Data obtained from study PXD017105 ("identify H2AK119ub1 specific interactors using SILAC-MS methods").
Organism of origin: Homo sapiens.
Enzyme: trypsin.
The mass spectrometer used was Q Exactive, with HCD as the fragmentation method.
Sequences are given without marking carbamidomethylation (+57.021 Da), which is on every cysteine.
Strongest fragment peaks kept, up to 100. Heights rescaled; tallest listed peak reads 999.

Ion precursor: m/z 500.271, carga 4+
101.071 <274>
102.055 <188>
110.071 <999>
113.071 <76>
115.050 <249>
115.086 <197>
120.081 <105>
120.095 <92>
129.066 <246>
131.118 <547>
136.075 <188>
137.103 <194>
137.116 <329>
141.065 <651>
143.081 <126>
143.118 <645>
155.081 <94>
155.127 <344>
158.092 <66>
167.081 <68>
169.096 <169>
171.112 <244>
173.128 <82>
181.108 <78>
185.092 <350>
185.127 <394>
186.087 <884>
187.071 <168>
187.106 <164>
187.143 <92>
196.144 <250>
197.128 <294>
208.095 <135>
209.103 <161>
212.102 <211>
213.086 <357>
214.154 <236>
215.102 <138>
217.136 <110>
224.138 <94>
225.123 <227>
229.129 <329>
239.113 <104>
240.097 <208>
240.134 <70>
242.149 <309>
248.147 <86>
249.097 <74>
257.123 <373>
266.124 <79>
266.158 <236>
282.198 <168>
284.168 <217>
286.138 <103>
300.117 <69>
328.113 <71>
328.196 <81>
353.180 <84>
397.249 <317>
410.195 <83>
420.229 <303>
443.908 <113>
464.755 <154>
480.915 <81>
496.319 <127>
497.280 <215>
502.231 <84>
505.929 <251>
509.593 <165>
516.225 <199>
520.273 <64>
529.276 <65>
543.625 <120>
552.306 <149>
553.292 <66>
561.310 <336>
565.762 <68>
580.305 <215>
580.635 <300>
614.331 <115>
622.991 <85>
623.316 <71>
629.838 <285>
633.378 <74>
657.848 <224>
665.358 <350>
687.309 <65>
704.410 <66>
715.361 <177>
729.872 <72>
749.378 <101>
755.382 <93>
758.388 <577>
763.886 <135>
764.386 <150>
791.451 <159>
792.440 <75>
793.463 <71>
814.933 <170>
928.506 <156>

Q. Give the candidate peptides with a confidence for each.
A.
#1 LQQLGEAHQAETEVLR(+10)R(+10) | 99%

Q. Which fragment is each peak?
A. imm. H at 110.071; y13++ at 758.388; y1 at 185.127; y11++ at 665.358; y9++ at 561.310; b2 at 242.149; y10+++ at 420.229; y10++ at 629.838; imm. Q at 101.071; y13+++ at 505.929; a2 at 214.154; b2-NH3 at 225.123; y8++ at 497.280; imm. E at 102.055; y14++ at 814.933; y4++ at 282.198; y9-H2O++ at 552.306; y14+++ at 543.625; y11+++ at 443.908; y13-H2O++ at 749.378; b2-H2O at 224.138; b3-NH3 at 353.180; y12++ at 729.872

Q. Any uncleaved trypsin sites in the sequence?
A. No, none.

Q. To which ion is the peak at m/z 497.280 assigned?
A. That's y8++ at m/z 497.280, in other words the last 8 residues (AETEVLRR), charge 2+.